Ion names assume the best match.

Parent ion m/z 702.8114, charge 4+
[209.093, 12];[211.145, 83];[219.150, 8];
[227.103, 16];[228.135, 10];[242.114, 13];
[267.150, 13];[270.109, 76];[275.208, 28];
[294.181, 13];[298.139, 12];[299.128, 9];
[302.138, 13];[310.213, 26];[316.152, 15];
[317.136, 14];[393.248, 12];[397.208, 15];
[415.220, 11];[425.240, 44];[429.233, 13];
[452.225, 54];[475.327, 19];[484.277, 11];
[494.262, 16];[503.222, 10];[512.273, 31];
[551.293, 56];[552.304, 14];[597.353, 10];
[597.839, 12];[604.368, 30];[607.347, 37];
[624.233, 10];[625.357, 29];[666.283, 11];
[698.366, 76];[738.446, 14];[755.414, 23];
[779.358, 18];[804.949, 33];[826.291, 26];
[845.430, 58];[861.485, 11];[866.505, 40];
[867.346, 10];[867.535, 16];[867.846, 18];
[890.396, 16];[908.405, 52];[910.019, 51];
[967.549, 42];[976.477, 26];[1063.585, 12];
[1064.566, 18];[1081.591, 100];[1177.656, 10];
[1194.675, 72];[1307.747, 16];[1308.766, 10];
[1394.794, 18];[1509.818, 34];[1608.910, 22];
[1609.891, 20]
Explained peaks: y3 at 452.225 | y4 at 551.293 | y5 at 698.366 | y6 at 845.430 | y7 at 976.477 | b2 at 317.136 | b3 at 503.222 | b4 at 666.283 | b5 at 779.358 | b6 at 908.405 | b13++ at 867.346 | b2-H2O at 299.128 | b6-H2O at 890.396 | internal-SDV at 302.138 | internal-PSM[Oxidation]YE at 624.233 | b13++ M+1 at 867.846
Interpretation: [Acetyl]-HHWYLEPSM[Oxidation]YESDVMFFVYNR (80%) / anything else (20%)
Measured neutral mass: 2807.216 Da

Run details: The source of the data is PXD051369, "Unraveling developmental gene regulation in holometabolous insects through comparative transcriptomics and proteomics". The sample comes from Bombyx mori. Recorded for this sample: material: whole animal; time: egg, freshly laid (white); stage: egg. Digestion protease: trypsin. MS2 spectra: HCD, acquired on Orbitrap Exploris 480.